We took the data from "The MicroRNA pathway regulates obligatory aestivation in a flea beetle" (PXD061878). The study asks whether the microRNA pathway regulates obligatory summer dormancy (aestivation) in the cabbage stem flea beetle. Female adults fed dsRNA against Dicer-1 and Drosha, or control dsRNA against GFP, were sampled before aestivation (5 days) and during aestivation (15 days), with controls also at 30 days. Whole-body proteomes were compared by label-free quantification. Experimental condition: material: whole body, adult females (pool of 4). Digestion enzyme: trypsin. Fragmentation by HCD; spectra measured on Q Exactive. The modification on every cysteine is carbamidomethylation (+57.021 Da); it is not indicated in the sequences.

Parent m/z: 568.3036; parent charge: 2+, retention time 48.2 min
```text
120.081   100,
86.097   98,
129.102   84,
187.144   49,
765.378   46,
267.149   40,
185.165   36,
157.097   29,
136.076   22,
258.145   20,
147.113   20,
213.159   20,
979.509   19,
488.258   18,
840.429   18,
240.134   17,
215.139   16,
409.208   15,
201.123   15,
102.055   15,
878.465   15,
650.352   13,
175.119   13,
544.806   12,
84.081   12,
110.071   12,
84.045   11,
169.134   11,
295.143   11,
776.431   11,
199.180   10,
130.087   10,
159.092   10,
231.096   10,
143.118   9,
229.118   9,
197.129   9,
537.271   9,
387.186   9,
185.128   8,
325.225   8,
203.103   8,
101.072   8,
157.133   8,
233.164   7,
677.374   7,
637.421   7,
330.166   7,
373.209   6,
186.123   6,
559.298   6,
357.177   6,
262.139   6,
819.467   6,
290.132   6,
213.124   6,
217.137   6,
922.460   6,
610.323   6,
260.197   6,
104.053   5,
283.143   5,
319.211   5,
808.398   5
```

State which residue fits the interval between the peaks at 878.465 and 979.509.
A residue mass of 101.048, that of threonine (T), matches the observed gap of 101.044.

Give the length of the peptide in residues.
Number of residues: 10.

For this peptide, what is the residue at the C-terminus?
Lysine [K].

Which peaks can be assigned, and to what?
y1 +K	147.11
y2 +D	262.14
y3 +F	409.21
y4 +Q	537.27
y5 +L	650.35
y6 +D	765.38
y7 +I	878.47
y8 +T	979.51
b2 +GV	157.10
b3 +T	258.15
y1-17	130.09
b3-18	240.13
a2	129.10
p-18(2+)	559.30
int(TI-28)	187.14
int(TI-18)	197.13
int(VT)	201.12
int(TI)	215.14
int(ID)	229.12
int(TID)	330.17
int(DLQ)	357.18
imm. Q-17	84.05
imm. K-17	84.08
imm. L/I	86.10
imm. Q	101.07
imm. F	120.08

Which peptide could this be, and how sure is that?
#1 GVTIDLQFDK (99%)

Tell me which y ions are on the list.
y1, y2, y3, y4, y5, y6, y7 and y8.

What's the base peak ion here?
The m/z 120.081 peak is imm. F, meaning the immonium ion of phenylalanine.

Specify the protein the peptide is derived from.
Peptidase S1 domain-containing protein (PSYICH_LOCUS12384, A0A9P0CYT2), residues 55 to 64.